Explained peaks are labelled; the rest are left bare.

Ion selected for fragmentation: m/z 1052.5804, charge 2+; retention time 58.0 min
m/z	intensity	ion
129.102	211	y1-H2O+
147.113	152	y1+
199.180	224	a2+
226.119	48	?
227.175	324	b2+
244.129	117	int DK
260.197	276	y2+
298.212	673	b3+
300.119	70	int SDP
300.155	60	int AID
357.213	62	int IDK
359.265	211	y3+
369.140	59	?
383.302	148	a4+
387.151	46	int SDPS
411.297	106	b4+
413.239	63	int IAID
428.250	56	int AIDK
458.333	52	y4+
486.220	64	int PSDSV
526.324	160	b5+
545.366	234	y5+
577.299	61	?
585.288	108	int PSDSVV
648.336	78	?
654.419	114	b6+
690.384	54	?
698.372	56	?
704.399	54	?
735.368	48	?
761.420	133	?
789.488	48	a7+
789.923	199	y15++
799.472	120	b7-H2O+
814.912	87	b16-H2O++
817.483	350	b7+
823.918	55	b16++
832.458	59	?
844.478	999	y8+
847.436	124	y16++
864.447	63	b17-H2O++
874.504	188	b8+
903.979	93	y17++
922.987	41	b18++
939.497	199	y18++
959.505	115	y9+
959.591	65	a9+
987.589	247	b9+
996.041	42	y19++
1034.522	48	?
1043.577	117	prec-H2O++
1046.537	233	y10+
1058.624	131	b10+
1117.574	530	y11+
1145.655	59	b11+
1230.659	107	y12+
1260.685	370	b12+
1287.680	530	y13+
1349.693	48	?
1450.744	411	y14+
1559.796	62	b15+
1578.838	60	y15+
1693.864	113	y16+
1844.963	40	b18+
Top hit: IIAIDKYGIASDPSDSVVIK
Reliability: secure
Alternative assignments: nothing close
PTMs: none; Calculated monoisotopic mass: 2103.1463 Da; Share of listed intensity explained: 93%; Bonds covered: 17 of 19; Source protein: Fibronectin domain-containing lipoprotein (SMUL_0845, A0AA86AM29); Residues: 380-399; Observed mass: 2103.146 Da; Order not shown by the fragments: P13-D15

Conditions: The study's record names Sulfurospirillum multivorans and Sulfurospirillum cavolei NBRC 109482. Proteomics of Sulfurospirillum multivorans and Sulfurospirillum cavolei to study fermentative hydrogen production. Cells were grown on pyruvate alone (fermentation) or pyruvate with fumarate as electron acceptor (respiration), and their proteomes were compared to identify the hydrogenase and enzymes involved in fermentation. Sample conditions: material: cells; extract: crude extract, short SDS gel cleanup. Protease: trypsin. MS instrument: Orbitrap Fusion | fragmentation: HCD.